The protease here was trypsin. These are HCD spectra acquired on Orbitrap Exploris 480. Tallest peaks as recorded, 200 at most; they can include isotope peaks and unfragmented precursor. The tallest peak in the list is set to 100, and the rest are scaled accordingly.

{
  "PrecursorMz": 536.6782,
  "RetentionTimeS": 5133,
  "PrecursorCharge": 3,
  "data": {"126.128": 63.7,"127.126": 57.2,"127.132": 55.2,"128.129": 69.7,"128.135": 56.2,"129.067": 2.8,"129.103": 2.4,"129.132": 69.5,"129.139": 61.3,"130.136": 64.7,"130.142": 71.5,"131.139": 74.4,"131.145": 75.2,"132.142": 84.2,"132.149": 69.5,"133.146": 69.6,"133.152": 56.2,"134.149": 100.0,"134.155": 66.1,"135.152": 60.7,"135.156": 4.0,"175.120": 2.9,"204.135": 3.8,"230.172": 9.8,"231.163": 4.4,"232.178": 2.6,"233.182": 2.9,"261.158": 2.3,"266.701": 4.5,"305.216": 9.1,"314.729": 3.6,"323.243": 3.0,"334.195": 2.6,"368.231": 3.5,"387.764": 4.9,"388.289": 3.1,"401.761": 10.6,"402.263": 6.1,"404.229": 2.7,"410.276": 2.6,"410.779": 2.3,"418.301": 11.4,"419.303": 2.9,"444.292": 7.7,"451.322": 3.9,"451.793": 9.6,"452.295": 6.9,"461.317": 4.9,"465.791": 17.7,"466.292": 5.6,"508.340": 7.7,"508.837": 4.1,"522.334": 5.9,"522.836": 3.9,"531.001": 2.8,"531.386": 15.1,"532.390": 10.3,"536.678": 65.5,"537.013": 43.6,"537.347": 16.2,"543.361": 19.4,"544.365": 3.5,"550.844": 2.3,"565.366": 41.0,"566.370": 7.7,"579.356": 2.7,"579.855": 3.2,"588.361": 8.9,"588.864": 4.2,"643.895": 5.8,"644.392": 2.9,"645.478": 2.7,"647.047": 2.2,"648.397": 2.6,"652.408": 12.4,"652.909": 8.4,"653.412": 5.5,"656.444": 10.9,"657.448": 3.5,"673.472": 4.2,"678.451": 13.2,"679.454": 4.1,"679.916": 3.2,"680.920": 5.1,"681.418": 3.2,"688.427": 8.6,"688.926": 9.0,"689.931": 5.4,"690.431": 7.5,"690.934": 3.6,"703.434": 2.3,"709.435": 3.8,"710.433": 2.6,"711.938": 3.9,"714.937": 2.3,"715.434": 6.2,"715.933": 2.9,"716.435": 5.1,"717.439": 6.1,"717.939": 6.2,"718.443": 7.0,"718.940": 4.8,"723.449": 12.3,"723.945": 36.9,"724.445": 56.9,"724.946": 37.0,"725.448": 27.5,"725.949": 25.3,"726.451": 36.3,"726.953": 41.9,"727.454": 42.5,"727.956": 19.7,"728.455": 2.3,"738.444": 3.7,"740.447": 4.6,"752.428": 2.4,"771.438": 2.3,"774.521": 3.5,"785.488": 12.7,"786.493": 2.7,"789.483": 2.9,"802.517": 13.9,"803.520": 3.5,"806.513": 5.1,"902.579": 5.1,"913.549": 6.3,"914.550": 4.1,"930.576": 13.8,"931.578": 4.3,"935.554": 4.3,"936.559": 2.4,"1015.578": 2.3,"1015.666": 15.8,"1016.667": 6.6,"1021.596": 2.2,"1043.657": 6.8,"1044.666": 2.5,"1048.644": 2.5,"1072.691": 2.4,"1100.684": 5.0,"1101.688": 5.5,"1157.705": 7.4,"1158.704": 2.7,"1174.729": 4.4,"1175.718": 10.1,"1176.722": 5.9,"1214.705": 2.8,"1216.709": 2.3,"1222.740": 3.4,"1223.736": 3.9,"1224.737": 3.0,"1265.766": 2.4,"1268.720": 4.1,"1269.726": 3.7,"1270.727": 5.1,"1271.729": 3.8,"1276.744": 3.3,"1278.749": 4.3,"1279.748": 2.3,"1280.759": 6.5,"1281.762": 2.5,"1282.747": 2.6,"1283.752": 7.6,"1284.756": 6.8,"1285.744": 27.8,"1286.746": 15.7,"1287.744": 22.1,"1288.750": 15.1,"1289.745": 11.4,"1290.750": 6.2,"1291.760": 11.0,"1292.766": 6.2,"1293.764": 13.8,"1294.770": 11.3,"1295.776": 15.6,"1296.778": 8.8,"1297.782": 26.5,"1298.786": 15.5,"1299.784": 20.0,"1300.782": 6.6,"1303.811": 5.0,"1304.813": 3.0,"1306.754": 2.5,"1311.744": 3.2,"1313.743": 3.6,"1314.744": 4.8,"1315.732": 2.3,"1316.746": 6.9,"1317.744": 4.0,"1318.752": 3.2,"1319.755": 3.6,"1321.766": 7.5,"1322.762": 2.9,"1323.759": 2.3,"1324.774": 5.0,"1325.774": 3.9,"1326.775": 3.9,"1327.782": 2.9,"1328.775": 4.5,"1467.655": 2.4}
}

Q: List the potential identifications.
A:
1) (+304.21)-RVIEQLGGK(+304.21) [99%]

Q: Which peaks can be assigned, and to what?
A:
m/z 126.13: reporter ion
m/z 127.13: reporter ion
m/z 127.13: reporter ion
m/z 128.13: reporter ion
m/z 128.14: reporter ion
m/z 129.13: reporter ion
m/z 129.14: reporter ion
m/z 130.14: reporter ion
m/z 130.14: reporter ion
m/z 131.14: reporter ion
m/z 131.15: reporter ion
m/z 132.14: reporter ion
m/z 132.15: reporter ion
m/z 133.15: reporter ion
m/z 133.15: reporter ion
m/z 134.15: reporter ion
m/z 134.16: reporter ion
m/z 135.15: reporter ion
m/z 135.16: reporter ion
m/z 231.16: b1^2
m/z 305.22: tag ion
m/z 401.76: b4^2
m/z 402.26: b4^2 iso1
m/z 451.32: y1
m/z 461.32: b1
m/z 465.79: b5^2
m/z 466.29: b5^2 iso1
m/z 508.34: y2
m/z 522.33: b6^2
m/z 522.84: b6^2 iso1
m/z 531.00: precursor-NH3^3
m/z 536.68: precursor^3
m/z 537.01: precursor^3 iso1
m/z 537.35: precursor^3 iso2
m/z 543.36: b2-NH3
m/z 544.37: b2-NH3 iso1
m/z 550.84: b7^2
m/z 565.37: y3
m/z 566.37: y3 iso1
m/z 579.36: b8^2
m/z 579.86: b8^2 iso1
m/z 645.48: a3
m/z 656.44: b3-NH3
m/z 657.45: b3-NH3 iso1
m/z 673.47: b3
m/z 678.45: y4
m/z 679.45: y4 iso1
m/z 774.52: a4
m/z 785.49: b4-NH3
m/z 786.49: b4-NH3 iso1
m/z 789.48: y5-NH3
m/z 802.52: b4
m/z 803.52: b4 iso1
m/z 806.51: y5
m/z 902.58: a5
m/z 913.55: b5-NH3
m/z 914.55: b5-NH3 iso1
m/z 930.58: b5
m/z 931.58: b5 iso1
m/z 935.55: y6
m/z 936.56: y6 iso1
m/z 1015.67: a6
m/z 1016.67: a6 iso1
m/z 1043.66: b6
m/z 1044.67: b6 iso1
m/z 1048.64: y7
m/z 1072.69: a7
m/z 1100.68: b7
m/z 1101.69: b7 iso1
m/z 1157.71: b8
m/z 1158.70: b8 iso1

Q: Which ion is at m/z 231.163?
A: Peak m/z 231.163 -> b1^2: the first residue (R), charge 2+.

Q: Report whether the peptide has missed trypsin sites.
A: 1 in total, after R1.

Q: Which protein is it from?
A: V-type proton ATPase subunit H (Atp6v1h, Q8BVE3), residues 426 to 434.